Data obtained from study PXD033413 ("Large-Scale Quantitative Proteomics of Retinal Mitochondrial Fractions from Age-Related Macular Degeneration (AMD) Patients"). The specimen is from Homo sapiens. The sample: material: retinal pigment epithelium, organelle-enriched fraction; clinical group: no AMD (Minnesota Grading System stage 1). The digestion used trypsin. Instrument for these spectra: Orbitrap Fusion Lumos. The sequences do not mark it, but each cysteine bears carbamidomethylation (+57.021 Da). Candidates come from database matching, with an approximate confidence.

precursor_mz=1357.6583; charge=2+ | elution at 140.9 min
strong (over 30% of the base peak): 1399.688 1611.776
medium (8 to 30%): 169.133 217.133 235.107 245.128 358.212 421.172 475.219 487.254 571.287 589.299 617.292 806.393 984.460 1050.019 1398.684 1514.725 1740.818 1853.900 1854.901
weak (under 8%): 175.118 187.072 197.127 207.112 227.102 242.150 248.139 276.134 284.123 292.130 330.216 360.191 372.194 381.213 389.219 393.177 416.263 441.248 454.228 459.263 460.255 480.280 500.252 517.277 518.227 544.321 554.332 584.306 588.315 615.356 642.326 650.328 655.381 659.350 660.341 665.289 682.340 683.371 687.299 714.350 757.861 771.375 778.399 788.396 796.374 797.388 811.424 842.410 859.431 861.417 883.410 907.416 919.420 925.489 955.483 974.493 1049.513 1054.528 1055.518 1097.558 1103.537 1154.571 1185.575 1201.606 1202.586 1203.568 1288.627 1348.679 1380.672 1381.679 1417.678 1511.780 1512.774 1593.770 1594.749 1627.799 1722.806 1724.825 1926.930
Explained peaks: 1611.776 (y13), 806.393 (y13^2), 1740.818 (y14), 617.292 (b6), 245.128 (PF internal), 487.254 (PFIE internal), 421.172 (b4), 1514.725 (y12), 358.212 (PFI internal), 1854.901 (y15 iso1), 1050.019 (y17^2 iso1), 589.299 (a6), 169.133 (PV-28 internal), 217.133 (PF-28 internal), 1853.900 (y15), 235.107 (b2), 1288.627 (y10), 284.123 (GEP internal), 683.371 (PVPFIE internal), 1049.513 (y17^2), 925.489 (y7), 1594.749 (y13-17), 1103.537 (b10), 974.493 (b9), 393.177 (a4), 518.227 (b5), 292.130 (b3), 441.248 (PVPF internal), 197.127 (PV internal), 207.112 (a2), 584.306 (PFIEP internal), 554.332 (PVPFI internal), 1722.806 (y14-18), 1054.528 (y8), 242.150 (QL internal), 797.388 (y13-18^2), 615.356 (y5), 416.263 (y3), 861.417 (b8), 227.102 (EP internal), 1593.770 (y13-18), 1203.568 (y20-17^2), 1417.678 (y11), 175.118 (y1), 687.299 (PPESFE internal), 1201.606 (y9), 757.861 (y12^2), 544.321 (y4), 714.350 (b7), 187.072 (GE internal)
Putative peptide: YAGEPVPFIEPPESFEFYAQQLR
Confidence in the match: 0.99
Calculated mass: 2713.3064 Da
Error: -1.6 ppm
Matched intensity: 65%
Backbone bonds with an ion: 19 of 22
Organism: Homo sapiens
Stretches of unproven order: Y1-A2, F17-Y18, Q21-L22